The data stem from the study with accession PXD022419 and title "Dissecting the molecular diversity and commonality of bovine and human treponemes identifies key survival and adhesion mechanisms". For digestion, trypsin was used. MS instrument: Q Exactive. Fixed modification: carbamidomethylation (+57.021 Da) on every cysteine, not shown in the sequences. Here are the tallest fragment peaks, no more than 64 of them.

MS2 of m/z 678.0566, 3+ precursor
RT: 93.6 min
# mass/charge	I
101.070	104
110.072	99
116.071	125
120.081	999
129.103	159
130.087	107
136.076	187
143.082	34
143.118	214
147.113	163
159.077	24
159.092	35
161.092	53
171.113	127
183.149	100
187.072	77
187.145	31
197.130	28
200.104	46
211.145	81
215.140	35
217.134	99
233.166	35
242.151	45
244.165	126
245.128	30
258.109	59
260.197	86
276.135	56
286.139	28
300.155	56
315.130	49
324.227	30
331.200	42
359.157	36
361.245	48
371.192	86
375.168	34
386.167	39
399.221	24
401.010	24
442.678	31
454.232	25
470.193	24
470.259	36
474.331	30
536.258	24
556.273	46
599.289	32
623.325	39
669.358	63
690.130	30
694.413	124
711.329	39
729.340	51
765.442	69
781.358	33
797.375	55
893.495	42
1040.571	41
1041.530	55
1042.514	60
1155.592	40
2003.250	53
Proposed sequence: AVAQDALPILFQAGYLTIK [confident]
PTMs: none
Monoisotopic mass: 2031.1405 Da
Error: +3.7 ppm
Matched intensity: 65%
Order not shown by the fragments: A1-V2, Q4-A6, P8-L10, F11-A13, G14-Y15
Ion assignments: [(120.081, "immonium F"), (143.118, "a2+"), (136.076, "immonium Y"), (147.113, "y1+"), (129.103, "y1-H2O+"), (171.113, "b2+"), (694.413, "y6+"), (130.087, "y1-NH3+"), (101.070, "immonium Q"), (183.149, "internal LP-CO"), (260.197, "y2+"), (211.145, "internal LP"), (187.072, "internal DA"), (669.358, "b7+"), (300.155, "internal DAL"), (276.135, "internal FQ"), (315.130, "internal AQD"), (361.245, "y3+"), (200.104, "internal AQ"), (556.273, "b6+"), (242.151, "b3+"), (1040.571, "y9+"), (386.167, "internal AQDA"), (215.140, "internal LT"), (187.145, "internal LT-CO"), (324.227, "internal LPI"), (474.331, "y4+"), (197.130, "internal LT-H2O"), (159.077, "internal DA-CO")]